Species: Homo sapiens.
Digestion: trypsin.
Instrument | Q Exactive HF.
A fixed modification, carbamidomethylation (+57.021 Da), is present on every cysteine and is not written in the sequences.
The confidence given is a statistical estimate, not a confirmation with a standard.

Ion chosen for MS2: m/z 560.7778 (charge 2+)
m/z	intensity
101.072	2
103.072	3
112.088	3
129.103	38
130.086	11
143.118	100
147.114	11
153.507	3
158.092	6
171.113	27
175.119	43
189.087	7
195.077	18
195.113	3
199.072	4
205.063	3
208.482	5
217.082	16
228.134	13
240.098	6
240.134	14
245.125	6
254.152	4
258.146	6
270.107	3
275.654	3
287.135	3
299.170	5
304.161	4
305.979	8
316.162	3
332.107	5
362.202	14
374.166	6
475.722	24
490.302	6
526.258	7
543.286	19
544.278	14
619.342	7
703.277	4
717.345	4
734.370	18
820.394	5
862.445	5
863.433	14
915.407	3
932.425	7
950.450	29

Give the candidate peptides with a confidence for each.
GLSEDEKNTK (prob. 99%)

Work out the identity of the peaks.
129.103: y1-H2O
130.086: y1-NH3
143.118: a2
147.114: y1
171.113: b2
189.087: int. SE-CO
199.072: int. SE-H2O
217.082: int. SE
240.134: b3-H2O
258.146: b3
332.107: int. SED
362.202: y3
475.722: y8²⁺
490.302: y4
619.342: y5
717.345: y6-NH3
734.370: y6
932.425: y8-H2O
950.450: y8

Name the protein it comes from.
E3 ubiquitin-protein ligase HECTD1 (HECTD1, Q9ULT8), residues 2378 to 2387.

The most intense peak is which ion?
The peak at m/z 143.118 belongs to a2, i.e. the first 2 residues (GL), charge 1+, minus CO.

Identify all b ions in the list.
b2 and b3.

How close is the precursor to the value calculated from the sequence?
Calc. m/z 560.7777, error +0.2 ppm.